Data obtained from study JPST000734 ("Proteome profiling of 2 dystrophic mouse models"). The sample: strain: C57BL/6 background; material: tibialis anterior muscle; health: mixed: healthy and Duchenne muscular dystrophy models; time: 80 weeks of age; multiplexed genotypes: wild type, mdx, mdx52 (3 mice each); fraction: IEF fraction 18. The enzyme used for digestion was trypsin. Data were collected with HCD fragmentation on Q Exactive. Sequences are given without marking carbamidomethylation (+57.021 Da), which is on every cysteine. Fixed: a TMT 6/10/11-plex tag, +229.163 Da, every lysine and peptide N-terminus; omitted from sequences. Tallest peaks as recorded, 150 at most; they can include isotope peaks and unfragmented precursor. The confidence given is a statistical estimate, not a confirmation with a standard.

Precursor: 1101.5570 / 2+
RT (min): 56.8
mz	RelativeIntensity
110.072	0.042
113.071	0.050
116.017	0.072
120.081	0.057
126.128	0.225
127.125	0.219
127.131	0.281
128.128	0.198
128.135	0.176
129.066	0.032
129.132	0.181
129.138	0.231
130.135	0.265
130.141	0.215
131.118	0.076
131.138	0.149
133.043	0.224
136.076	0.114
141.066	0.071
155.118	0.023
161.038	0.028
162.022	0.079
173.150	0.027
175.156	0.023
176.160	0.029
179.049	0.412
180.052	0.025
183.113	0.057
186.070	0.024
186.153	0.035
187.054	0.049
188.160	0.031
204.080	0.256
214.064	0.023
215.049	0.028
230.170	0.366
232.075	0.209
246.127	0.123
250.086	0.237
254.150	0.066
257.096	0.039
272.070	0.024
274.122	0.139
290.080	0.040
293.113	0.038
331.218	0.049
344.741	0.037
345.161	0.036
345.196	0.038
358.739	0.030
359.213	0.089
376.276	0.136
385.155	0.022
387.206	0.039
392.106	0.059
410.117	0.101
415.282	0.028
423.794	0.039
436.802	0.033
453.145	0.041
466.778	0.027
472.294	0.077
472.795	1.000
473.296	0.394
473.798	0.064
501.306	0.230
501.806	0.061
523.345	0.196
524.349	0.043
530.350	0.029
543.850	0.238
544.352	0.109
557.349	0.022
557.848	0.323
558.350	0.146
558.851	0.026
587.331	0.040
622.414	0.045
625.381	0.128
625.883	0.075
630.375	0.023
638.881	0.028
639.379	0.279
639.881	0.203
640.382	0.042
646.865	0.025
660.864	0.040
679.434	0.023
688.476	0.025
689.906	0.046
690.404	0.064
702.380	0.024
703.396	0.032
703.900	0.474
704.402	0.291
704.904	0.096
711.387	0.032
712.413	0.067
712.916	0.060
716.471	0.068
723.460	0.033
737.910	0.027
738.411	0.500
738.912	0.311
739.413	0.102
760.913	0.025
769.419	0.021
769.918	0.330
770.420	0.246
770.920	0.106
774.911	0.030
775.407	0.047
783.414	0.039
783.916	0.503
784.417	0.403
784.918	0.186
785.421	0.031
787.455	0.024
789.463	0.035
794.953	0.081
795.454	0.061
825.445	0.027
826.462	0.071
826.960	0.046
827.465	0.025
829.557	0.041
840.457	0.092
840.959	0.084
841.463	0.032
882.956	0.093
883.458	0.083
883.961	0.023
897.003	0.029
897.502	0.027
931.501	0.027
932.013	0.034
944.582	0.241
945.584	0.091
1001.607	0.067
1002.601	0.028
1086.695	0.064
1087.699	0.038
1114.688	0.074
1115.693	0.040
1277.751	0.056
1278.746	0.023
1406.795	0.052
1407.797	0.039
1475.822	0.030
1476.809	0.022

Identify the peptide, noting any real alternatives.
* EKLDGLYECILCAC (confidence 99%)

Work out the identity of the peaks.
reporter ion: 126.128
reporter ion: 127.125
reporter ion: 127.131
reporter ion: 128.128
reporter ion: 128.135
reporter ion: 129.132
reporter ion: 129.138
reporter ion: 130.135
reporter ion: 130.141
reporter ion: 131.138
C(cam) immonium: 133.043
Y immonium: 136.076
y1-H2O: 161.038
y1: 179.049
y1 isotope: 180.052
intact tag: 230.170
y2-H2O: 232.075
y2: 250.086
a1: 331.218
LCA internal: 345.161
b1: 359.213
CIL internal: 387.206
y3-H2O: 392.106
y3: 410.117
YEC internal: 453.145
b7-H2O 2+: 630.375
b7 2+: 639.379
b7 2+ isotope: 639.881
b7 2+ 2nd isotope: 640.382
a2: 688.476
b8 2+: 703.900
b8 2+ isotope: 704.402
b8 2+ 2nd isotope: 704.904
b2: 716.471
b9-H2O 2+: 774.911
b9-NH3 2+: 775.407
b9 2+: 783.916
b9 2+ isotope: 784.417
b9 2+ 2nd isotope: 784.918
b9 2+ 3rd isotope: 785.421
b3: 829.557
b10 2+: 840.457
b10 2+ isotope: 840.959
b10 2+ 2nd isotope: 841.463
b11 2+: 897.003
b11 2+ isotope: 897.502
b4: 944.582
b4 isotope: 945.584
b5: 1001.607
a6: 1086.695
a6 isotope: 1087.699
b6: 1114.688
b6 isotope: 1115.693
b7: 1277.751
b7 isotope: 1278.746
b8: 1406.795
b8 isotope: 1407.797

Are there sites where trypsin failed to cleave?
The peptide has 1, after K2.

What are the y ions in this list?
y1, y2 and y3.

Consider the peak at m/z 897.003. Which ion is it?
The peak at m/z 897.003 is b11 2+: the first 11 residues (EKLDGLYECIL), charge 2+.